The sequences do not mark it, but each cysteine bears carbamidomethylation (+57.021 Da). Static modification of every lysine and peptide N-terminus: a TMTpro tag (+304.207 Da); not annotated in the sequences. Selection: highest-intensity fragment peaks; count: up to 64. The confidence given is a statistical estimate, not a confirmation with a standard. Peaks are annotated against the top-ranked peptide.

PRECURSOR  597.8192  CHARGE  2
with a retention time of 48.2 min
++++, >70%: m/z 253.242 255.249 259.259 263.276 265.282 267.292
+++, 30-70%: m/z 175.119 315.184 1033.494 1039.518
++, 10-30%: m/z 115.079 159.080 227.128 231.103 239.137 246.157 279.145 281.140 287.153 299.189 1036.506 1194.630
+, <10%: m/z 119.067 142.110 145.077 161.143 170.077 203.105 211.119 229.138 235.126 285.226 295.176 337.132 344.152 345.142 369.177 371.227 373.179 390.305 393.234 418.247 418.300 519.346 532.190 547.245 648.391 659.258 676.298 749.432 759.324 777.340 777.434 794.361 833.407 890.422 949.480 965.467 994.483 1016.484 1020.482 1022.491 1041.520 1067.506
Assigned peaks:
  175.119 y1
  1194.630 prec
  246.157 y2
  648.391 b3
  949.480 b6
  777.340 y7
  777.434 b4
  547.245 y5
  676.298 y6
  390.305 a1
  519.346 b2
  759.324 y7-H2O
  659.258 y6-NH3
  418.300 b1
Sequence: LTEEGDAR
Confidence in the match: 0.90
Mass error: +2.2 ppm
Cleavages seen: 6 of 7
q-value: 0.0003
Species: Cricetulus griseus
Measured neutral mass: 1193.624 Da
Order not fixed by the main ion series: G5-D6

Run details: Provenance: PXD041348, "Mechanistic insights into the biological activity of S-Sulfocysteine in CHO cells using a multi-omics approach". The origin of the sample is Cricetulus griseus. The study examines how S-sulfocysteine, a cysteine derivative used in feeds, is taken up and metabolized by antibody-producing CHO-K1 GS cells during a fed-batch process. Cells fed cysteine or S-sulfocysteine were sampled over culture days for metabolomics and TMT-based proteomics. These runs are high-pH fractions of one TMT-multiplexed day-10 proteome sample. Digest: trypsin. Instrument: timsTOF Pro.